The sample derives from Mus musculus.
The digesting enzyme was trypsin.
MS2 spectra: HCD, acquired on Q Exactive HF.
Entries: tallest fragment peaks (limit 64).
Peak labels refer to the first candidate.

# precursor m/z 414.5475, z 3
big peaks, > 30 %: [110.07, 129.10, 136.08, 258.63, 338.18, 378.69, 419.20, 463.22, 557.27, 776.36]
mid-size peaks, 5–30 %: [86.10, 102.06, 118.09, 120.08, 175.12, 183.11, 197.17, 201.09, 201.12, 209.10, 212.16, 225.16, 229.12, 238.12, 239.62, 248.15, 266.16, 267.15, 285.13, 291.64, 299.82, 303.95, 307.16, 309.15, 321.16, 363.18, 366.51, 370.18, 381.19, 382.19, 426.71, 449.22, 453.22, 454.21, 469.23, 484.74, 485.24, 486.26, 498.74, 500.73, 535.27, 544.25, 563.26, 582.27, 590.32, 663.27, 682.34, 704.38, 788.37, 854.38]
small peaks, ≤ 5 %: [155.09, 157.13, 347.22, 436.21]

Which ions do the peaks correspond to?
175.12 = y1 +R | 338.18 = y2 +Y | 378.69 = y5(2+) +FRD | 436.21 = y6(2+) +D | 500.73 = y7(2+) +E | 557.27 = y8(2+) +L | 486.26 = b4 | 321.16 = y2-NH3 | 370.18 = y5-NH3(2+) | 854.38 = y6-NH3 | 225.16 = b2-NH3 | 469.23 = b4-NH3 | 419.20 = int(DFR) | 582.27 = int(FRDY) | 86.10 = imm L/I | 102.06 = imm E | 120.08 = imm F | 136.08 = imm Y

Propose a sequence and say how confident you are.
KLEDFRDYR, almost certain

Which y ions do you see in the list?
y1, y2, y5, y6, y7 and y8.